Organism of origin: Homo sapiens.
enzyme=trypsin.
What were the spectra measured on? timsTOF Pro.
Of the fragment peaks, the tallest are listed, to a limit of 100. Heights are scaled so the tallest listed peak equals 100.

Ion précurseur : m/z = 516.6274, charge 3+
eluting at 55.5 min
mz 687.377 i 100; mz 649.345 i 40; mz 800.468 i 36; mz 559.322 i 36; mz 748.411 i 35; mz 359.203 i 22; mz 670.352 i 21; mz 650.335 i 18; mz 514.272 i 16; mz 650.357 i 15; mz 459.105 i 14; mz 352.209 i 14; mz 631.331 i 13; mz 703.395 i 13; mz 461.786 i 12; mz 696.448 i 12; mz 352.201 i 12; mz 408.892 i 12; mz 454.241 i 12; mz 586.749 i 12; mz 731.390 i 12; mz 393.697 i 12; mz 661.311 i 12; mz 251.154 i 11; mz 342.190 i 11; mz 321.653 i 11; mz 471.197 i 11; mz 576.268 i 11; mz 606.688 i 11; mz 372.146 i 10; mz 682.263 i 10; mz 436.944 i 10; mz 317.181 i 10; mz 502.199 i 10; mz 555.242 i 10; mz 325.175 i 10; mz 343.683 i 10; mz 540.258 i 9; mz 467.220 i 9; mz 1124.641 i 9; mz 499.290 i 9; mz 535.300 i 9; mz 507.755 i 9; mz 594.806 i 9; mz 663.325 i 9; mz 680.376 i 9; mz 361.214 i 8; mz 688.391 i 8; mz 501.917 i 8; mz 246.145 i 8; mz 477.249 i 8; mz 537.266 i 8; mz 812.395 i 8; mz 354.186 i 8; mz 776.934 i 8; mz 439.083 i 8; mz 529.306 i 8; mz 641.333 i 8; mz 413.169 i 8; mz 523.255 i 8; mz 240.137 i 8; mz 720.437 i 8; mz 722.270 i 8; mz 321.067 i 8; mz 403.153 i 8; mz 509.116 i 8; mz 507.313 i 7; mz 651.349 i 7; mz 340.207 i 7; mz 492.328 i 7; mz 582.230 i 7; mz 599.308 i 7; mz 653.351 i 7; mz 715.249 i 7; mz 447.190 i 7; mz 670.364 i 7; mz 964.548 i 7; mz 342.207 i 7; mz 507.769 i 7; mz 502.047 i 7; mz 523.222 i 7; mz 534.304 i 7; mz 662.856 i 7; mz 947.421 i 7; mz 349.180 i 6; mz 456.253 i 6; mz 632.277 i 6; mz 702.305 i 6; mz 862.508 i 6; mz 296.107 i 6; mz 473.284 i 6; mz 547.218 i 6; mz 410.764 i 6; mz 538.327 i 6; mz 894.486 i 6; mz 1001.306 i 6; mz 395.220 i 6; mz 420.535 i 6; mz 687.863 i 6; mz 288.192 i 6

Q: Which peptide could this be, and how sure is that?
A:
1. LHLGNNVLQSLPSR	0.99

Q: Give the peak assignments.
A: b2 = 251.154, b6 2+ = 325.175, y3 = 359.203, b5 = 535.300, y5 = 559.322, b6-H2O = 631.331, b6 = 649.345, y6-NH3 = 670.352, y6 = 687.377, b7-NH3 = 731.390, b7 = 748.411, y7 = 800.468

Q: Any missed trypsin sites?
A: None present.

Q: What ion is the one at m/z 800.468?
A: m/z 800.468, ion y7, the last 7 residues (LQSLPSR), charge 1+.

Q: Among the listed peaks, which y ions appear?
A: y3, y5, y6 and y7.

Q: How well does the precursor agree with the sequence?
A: Using the theoretical m/z of 516.6266, one obtains an error of +1.5 ppm.